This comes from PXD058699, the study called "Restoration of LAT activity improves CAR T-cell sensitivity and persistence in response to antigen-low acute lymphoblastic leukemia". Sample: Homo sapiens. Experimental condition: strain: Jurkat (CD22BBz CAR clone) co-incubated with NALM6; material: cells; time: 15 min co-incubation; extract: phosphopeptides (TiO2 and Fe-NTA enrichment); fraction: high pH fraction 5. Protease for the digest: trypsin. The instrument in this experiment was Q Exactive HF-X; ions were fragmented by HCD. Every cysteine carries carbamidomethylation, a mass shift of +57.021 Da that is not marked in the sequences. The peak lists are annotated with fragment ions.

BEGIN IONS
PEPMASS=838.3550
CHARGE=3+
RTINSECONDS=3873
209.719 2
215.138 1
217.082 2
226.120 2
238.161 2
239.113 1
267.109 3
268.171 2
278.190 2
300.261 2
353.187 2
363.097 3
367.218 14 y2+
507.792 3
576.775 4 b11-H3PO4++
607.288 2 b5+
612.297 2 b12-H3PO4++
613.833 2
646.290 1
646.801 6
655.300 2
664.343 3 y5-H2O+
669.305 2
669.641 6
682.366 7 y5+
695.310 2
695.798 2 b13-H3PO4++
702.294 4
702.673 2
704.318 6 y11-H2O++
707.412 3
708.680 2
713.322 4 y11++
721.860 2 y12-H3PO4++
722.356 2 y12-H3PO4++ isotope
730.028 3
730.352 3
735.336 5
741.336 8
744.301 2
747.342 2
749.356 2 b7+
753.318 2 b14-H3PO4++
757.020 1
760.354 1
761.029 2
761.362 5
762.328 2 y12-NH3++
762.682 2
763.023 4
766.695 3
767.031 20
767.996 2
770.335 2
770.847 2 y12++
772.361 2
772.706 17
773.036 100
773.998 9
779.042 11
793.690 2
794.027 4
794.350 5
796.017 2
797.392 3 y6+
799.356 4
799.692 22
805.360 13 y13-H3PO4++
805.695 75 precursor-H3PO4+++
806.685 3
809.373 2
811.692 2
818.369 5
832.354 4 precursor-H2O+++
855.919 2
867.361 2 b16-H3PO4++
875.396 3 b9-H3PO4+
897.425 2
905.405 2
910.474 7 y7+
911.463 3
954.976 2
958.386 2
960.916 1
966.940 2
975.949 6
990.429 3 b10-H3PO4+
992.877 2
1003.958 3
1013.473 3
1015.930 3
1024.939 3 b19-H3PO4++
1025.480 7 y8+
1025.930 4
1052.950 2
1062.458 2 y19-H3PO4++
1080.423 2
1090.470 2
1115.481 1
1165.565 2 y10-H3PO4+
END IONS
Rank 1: ER[Label:13C(6)]GEEAAGS[Phospho]DR[Label:13C(6)]AS[Phospho]DLDSVEWR[Label:13C(6)], almost certain
Modified residues: a heavy SILAC label on R2, phosphorylation on S9, a heavy SILAC label on R11, phosphorylation on S13 and a heavy SILAC label on R21
Bond coverage: 9 of 20
Neutral mass: 2512.043 Da
Residues the ladder does not order: E1-E5, G8-S9, R11-S13, S17-E19, W20-R21